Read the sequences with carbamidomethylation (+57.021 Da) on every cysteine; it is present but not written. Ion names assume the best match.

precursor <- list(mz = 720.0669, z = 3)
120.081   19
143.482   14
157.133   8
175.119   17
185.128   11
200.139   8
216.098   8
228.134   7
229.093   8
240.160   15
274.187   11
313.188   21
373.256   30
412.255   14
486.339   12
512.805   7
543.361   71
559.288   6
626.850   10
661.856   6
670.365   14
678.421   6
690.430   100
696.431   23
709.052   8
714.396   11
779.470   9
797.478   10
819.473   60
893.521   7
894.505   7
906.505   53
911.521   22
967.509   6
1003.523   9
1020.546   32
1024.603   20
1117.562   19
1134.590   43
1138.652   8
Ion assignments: 175.119 [y1 +R], 274.187 [y2 +V], 373.256 [y3 +V], 486.339 [y4 +I], 543.361 [y5 +G], 690.430 [y6 +F], 819.473 [y7 +E], 906.505 [y8 +S], 1020.546 [y9 +N], 1134.590 [y10 +N], 696.431 [b6], 797.478 [b7 +T], 911.521 [b8 +N], 1024.603 [b9 +I], 512.805 [b9++], 1138.652 [b10 +N], 626.850 [b11++ +N], 670.365 [b12++ +S], 1003.523 [y9-NH3], 1117.562 [y10-NH3], 559.288 [y10-NH3++], 678.421 [b6-H2O], 779.470 [b7-H2O], 893.521 [b8-H2O], 894.505 [b8-NH3], 661.856 [b12-NH3++], 714.396 [precursor-NH3+++], 157.133 [int(LA-CO)], 185.128 [int(LA)], 200.139 [int(QV-CO)], 216.098 [int(TN)], 228.134 [int(QV)], 229.093 [int(NN)], 313.188 [int(LAQ)], 412.255 [int(LAQV)], 120.081 [imm F]
Putative peptide: KLAQVK(fo)TNINNSEFGIVVR (0.90)
Matched intensity: 94%; Source protein: Mitotic chromosome and X-chromosome-associated protein mix-1 (mix-1, Q09591); Species: Caenorhabditis elegans; Observed mass: 2157.179 Da; Residues the ladder does not order: K1-K6

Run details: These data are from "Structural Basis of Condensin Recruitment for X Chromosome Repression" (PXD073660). The sample originates from Caenorhabditis elegans. Sample conditions: treatment: BS3 cross-linking; dose: 0.5 mM BS3; extract: in-gel trypsin digest of cross-linked bands. The enzyme used for digestion was trypsin. Instrument used: Orbitrap Ascend.